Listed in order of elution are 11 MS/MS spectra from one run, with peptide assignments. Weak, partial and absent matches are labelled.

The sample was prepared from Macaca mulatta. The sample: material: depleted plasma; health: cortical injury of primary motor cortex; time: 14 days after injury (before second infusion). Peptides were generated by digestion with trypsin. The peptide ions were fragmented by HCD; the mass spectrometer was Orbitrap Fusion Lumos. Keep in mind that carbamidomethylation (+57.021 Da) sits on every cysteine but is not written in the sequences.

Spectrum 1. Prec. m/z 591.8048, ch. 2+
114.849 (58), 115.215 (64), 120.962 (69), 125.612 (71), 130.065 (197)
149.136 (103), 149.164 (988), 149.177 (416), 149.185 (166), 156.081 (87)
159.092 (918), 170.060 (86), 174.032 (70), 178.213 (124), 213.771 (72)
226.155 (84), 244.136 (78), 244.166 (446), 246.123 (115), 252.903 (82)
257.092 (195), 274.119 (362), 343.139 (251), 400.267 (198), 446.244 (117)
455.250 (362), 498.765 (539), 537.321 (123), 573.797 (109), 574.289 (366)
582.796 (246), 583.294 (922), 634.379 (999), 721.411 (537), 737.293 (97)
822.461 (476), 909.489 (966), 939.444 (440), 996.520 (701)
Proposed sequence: WSSTSPHRPK (99%)
Ion assignments: y2 at 244.166, y3 at 400.267, y4 at 537.321, y5 at 634.379, y6 at 721.411, y7 at 822.461, y8 at 909.489, y8(2+) at 455.250, y9 at 996.520, y9(2+) at 498.765, b2 at 274.119, b8 at 939.444, y2-H2O at 226.155, y8-H2O(2+) at 446.244, b3-H2O at 343.139, a2 at 246.123, prec-H2O(2+) at 582.796, prec-NH3(2+) at 583.294, imm. W at 159.092

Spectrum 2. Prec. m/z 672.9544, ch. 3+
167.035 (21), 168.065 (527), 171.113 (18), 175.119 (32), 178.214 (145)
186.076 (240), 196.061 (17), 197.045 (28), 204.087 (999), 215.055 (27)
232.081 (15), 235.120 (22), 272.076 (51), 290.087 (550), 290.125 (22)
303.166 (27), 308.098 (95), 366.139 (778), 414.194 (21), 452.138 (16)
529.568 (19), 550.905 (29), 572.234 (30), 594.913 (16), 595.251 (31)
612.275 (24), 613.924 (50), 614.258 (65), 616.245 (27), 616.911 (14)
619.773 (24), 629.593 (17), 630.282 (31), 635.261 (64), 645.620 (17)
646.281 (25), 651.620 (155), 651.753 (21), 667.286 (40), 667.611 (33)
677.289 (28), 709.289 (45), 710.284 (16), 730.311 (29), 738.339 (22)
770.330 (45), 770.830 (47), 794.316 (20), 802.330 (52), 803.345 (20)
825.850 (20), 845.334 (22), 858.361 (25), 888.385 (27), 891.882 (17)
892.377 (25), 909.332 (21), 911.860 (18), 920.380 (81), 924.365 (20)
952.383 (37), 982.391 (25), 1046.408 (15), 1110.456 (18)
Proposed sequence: IGDQWDKQHDM[Oxidation]GHMM[Oxidation]R (30%) / IGDQWDKQHDM[Oxidation]GHM[Oxidation]MR (30%) / IGDQWDKQHDMGHM[Oxidation]M[Oxidation]R (25%)
The peaks do not settle the modification site.
Ion assignments for the leading candidate: y1 at 175.119, y6 at 794.316, y7 at 909.332, y8 at 1046.408, y11(2+) at 709.289, y12(2+) at 802.330, y15(2+) at 952.383, y15(3+) at 635.261, b2 at 171.113, b4 at 414.194, b10(2+) at 612.275, y6-CH4SO at 730.311, y7-CH4SO at 845.334, y8-CH4SO at 982.391, y9-CH4SO at 1110.456, y12-CH4SO(2+) at 770.330, y15-CH4SO(2+) at 920.380, b11-NH3(2+) at 677.289, prec-CH4SO(3+) at 651.620, prec-NH3(3+) at 667.286, y12-CH4SO(2+) iso1 at 770.830

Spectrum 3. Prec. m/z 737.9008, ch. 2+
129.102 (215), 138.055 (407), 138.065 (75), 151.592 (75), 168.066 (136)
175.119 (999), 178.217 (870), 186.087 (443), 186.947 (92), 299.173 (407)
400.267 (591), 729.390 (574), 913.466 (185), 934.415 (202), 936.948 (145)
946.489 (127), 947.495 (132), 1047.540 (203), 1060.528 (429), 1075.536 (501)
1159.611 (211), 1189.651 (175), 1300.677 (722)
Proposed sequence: GQIVFMNREPKR (90%)
Ion assignments: y1 at 175.119, y3 at 400.267, b2 at 186.087, b3 at 299.173, b8 at 946.489, b9 at 1075.536, b11 at 1300.677, y7-NH3 at 913.466, y8-NH3 at 1060.528, y9-NH3 at 1159.611, a9 at 1047.540, prec-NH3(2+) at 729.390, b8 iso1 at 947.495

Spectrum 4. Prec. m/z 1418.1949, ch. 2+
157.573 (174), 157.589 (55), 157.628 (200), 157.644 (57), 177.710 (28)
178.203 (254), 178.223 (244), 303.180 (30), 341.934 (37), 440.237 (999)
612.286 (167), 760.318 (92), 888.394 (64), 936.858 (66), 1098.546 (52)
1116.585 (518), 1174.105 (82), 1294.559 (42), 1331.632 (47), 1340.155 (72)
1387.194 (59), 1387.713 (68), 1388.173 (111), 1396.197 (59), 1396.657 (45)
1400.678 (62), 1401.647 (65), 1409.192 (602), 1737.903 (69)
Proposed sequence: SGQSEDRQPLPGQQMTLKIEGDHGAR (90%)
Ion assignments: y3 at 303.180, y4 at 440.237, y6 at 612.286, y16 at 1737.903, y20(2+) at 1116.585, y21(2+) at 1174.105, b7 at 760.318, b8 at 888.394, prec-H2O(2+) at 1409.192

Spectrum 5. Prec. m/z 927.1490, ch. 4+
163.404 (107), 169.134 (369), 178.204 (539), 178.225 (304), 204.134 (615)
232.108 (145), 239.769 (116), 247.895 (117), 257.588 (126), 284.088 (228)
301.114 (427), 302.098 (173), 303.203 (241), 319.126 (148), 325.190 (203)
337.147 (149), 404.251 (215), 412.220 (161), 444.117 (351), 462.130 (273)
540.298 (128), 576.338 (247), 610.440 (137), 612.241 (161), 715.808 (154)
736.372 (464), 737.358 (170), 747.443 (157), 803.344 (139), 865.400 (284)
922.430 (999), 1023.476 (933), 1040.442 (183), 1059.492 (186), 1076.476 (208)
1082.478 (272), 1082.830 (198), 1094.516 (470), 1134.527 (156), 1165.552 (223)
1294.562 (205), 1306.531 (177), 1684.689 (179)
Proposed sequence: EGDCPVQSGKTWQDCDYKDAAEAATGECTATVGK (90%)
Ion assignments: y2 at 204.134, y3 at 303.203, y4 at 404.251, y6 at 576.338, y7 at 736.372, y9 at 922.430, y10 at 1023.476, y11 at 1094.516, y12 at 1165.552, b3 at 302.098, b4 at 462.130, b23(2+) at 1306.531, b3-H2O at 284.088, b4-H2O at 444.117, b10-H2O at 1040.442, PVQ internal at 325.190, PVQS internal at 412.220

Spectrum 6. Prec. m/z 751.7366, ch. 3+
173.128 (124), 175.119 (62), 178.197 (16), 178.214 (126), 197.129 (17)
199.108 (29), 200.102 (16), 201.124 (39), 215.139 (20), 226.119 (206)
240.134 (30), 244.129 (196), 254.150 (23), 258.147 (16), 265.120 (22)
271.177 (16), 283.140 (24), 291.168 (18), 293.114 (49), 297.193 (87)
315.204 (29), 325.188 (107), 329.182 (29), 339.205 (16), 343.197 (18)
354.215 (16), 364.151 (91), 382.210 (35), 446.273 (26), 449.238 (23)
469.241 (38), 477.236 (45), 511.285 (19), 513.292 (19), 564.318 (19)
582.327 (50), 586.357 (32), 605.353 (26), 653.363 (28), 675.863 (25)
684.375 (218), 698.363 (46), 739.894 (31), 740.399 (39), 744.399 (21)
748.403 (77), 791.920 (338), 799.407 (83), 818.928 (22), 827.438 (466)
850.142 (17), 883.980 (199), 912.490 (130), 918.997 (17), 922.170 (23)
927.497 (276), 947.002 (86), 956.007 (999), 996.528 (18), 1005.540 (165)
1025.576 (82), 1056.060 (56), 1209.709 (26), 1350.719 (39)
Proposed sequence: AATVGSLASQPLQERAQALGER (99%)
Ion assignments: y1 at 175.119, y7 at 744.399, y12(2+) at 684.375, y13(2+) at 748.403, y14(2+) at 791.920, y15(2+) at 827.438, y16(2+) at 883.980, y17(2+) at 927.497, y18(2+) at 956.007, y19(2+) at 1005.540, y20(2+) at 1056.060, b3 at 244.129, b4 at 343.197, y12-NH3 at 1350.719, y12-NH3(2+) at 675.863, y13-NH3(2+) at 739.894, y15-NH3(2+) at 818.928, y19-H2O(2+) at 996.528, b3-H2O at 226.119, b4-H2O at 325.188, b5-H2O at 382.210, b6-H2O at 469.241, b7-H2O at 582.327, b8-H2O at 653.363, b9-H2O at 740.399, a4 at 315.204, TV-CO internal at 173.128, AQ internal at 200.102, TV internal at 201.124, TVG-H2O internal at 240.134, TVG internal at 258.147, ATVG internal at 329.182, QPL internal at 339.205
Further peaks fit a co-eluting peptide: YEALILTHDASIR (2+), giving b2 at 293.114, b3 at 364.151, y4 at 446.273, b4 at 477.236, y6 at 698.363, y7 at 799.407, y8 at 912.490, y9 at 1025.576

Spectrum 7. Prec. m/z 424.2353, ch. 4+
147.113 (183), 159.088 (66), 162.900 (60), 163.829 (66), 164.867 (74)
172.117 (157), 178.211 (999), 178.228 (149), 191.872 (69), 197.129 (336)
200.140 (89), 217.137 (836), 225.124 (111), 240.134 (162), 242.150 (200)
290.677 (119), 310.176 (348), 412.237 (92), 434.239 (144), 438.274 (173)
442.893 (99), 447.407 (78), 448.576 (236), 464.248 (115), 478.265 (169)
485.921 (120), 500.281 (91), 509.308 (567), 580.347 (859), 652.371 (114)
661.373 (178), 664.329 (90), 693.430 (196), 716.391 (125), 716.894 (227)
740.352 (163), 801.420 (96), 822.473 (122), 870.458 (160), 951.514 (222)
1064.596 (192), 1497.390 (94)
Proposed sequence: MLQEKIEEIAAKYK (99%)
Ion assignments: y1 at 147.113, y2 at 310.176, y3 at 438.274, y4 at 509.308, y5 at 580.347, y5(2+) at 290.677, y6 at 693.430, y7 at 822.473, y8 at 951.514, y9 at 1064.596, y11(2+) at 661.373, y11-H2O(2+) at 652.371, y12-H2O(2+) at 716.391, y12-NH3(2+) at 716.894, a2 at 217.137, AK internal at 200.140, LQ internal at 242.150, AAKY internal at 434.239

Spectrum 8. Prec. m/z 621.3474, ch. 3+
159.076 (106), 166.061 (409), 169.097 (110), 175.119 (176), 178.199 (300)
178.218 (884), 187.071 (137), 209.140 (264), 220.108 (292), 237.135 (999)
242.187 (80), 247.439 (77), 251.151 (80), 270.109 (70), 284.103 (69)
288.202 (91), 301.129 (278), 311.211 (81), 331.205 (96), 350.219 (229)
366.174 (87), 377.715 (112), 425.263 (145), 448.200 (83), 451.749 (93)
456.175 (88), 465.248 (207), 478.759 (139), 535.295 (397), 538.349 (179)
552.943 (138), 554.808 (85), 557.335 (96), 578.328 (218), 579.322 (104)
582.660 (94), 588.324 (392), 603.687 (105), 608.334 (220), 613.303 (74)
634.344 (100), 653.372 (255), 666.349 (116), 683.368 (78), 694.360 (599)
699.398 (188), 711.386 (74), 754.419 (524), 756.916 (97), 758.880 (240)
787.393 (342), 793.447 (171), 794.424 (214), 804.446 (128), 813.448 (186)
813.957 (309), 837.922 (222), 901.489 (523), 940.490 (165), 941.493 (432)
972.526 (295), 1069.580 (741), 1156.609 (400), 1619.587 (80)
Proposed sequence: VHLDIKSPAFTDLHLR (99%)
Ion assignments: y1 at 175.119, y2 at 288.202, y3 at 425.263, y4 at 538.349, y5 at 653.372, y6 at 754.419, y6(2+) at 377.715, y7 at 901.489, y8 at 972.526, y9 at 1069.580, y9(2+) at 535.295, y10 at 1156.609, y12(2+) at 699.398, y13(2+) at 756.916, y14(2+) at 813.448, y15(3+) at 588.324, b2 at 237.135, b3 at 350.219, b4 at 465.248, b5 at 578.328, b7 at 793.447, b10(2+) at 554.808, y11-NH3(2+) at 634.344, y14-H2O(2+) at 804.446, a2 at 209.140, PA internal at 169.097, IK internal at 242.187, HL internal at 251.151, HLD internal at 366.174, y14(2+) iso1 at 813.957

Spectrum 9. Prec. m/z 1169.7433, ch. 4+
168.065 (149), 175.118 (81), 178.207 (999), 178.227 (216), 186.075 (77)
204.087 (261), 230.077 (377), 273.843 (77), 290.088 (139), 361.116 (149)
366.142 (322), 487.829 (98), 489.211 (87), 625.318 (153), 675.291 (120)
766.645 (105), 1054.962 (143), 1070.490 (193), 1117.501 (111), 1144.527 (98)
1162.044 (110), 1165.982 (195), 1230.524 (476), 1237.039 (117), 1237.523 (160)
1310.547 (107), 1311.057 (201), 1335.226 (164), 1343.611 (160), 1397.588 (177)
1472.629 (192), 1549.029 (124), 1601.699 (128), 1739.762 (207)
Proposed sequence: DNMKWCGTTQNYDADQKFGFCPMAAHEEICTTNEGVMYR (90%)
Ion assignments: y1 at 175.118, y5 at 625.318, y9 at 1070.490, y10 at 1230.524, y11 at 1343.611, y12 at 1472.629, y13 at 1601.699, y18(2+) at 1054.962, y21(2+) at 1237.039, y22(2+) at 1310.547, b2 at 230.077, b3 at 361.116, b4 at 489.211, b5 at 675.291, y22(2+) iso1 at 1311.057

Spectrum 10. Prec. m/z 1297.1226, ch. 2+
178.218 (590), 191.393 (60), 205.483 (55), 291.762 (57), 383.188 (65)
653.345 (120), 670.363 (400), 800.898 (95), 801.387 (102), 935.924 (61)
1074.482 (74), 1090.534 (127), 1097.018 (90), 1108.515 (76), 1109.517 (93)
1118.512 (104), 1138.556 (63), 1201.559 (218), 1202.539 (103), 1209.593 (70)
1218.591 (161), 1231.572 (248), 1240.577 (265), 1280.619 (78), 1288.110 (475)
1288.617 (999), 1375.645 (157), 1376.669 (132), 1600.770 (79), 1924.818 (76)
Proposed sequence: ERRLDYQEGAPGVEISCWSVEL (60%)
Ion assignments: y12 at 1375.645, b5 at 670.363, b8 at 1090.534, b10 at 1218.591, b14 at 1600.770, b14(2+) at 800.898, b21(2+) at 1231.572, b5-NH3 at 653.345, b10-NH3 at 1201.559, b19-H2O(2+) at 1108.515, prec-H2O(2+) at 1288.110, prec-NH3(2+) at 1288.617

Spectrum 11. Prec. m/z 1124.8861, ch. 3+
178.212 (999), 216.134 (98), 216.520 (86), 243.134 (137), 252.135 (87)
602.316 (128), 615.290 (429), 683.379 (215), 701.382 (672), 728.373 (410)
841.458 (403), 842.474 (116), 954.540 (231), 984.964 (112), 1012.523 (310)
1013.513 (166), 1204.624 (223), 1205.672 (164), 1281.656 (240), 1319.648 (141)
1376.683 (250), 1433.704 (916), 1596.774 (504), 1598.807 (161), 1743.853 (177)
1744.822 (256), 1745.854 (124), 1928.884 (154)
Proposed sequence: IEGSSKVPVDPATYGQFYGGDSYIILYNYR (99%)
Ion assignments: y4 at 615.290, y5 at 728.373, y6 at 841.458, y7 at 954.540, y9 at 1204.624, y10 at 1319.648, y11 at 1376.683, y12 at 1433.704, y13 at 1596.774, y14 at 1743.853, y16 at 1928.884, b2 at 243.134, b6 at 602.316, b7 at 701.382, b10 at 1012.523, b13 at 1281.656, b7-H2O at 683.379, SK internal at 216.134